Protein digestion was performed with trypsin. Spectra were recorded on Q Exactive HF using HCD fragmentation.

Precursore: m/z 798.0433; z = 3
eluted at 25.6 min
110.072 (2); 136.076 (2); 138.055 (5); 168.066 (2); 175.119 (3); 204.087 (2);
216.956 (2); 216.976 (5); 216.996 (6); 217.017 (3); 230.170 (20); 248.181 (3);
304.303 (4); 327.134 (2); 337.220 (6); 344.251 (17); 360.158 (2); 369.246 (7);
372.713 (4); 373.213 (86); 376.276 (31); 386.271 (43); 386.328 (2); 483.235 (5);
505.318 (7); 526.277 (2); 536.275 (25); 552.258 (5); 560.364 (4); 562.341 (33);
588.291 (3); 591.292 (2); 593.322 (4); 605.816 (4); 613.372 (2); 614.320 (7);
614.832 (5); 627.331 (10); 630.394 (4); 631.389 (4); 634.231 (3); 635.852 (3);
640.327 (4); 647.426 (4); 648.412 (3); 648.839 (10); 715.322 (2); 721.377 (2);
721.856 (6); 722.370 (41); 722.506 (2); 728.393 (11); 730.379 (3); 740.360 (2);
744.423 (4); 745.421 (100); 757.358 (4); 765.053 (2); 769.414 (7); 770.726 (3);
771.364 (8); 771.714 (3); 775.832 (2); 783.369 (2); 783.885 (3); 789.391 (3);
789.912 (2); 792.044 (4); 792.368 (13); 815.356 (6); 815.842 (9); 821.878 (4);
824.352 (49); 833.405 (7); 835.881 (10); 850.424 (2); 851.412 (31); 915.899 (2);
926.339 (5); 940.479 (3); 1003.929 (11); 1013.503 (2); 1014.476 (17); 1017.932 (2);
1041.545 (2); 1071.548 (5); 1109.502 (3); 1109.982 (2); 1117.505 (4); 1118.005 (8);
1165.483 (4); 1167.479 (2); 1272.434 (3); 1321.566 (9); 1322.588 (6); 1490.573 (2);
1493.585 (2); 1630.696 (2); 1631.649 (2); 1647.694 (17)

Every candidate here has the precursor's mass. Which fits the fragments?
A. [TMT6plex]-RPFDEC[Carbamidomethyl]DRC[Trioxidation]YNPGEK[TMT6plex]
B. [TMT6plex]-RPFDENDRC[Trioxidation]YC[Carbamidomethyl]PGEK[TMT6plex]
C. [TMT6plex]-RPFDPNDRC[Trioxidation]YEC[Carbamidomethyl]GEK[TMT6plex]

Choice C ([TMT6plex]-RPFDPNDRC[Trioxidation]YEC[Carbamidomethyl]GEK[TMT6plex]). b and y ion matches: 11 for A, 11 for B and 22 for C.

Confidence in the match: 90%
Annotated peaks:
ion	m/z
b4	745.421
b4^2	373.213
y11^2	824.352
b1	386.271
y4	722.370
y3	562.341
y5	851.412
y1	376.276
b7^2	536.275
tag ion	230.170
y6	1014.476
y11	1647.694
precursor-17^3	792.368
y14^2	1003.929
b4-17	728.393
b11^2	835.881
y11-17^2	815.842
y8	1321.566
b10^2	771.364
b8^2	614.320
y5-18	833.405
y2	505.318
y11-18^2	815.356
b7	1071.548
b3	630.394
precursor-18^3	792.044
y7	1165.483
b8-17^2	605.816
b12^2	915.899
b3-17	613.372
internal-PFD	360.158
immonium Y	136.076
y10^2	775.832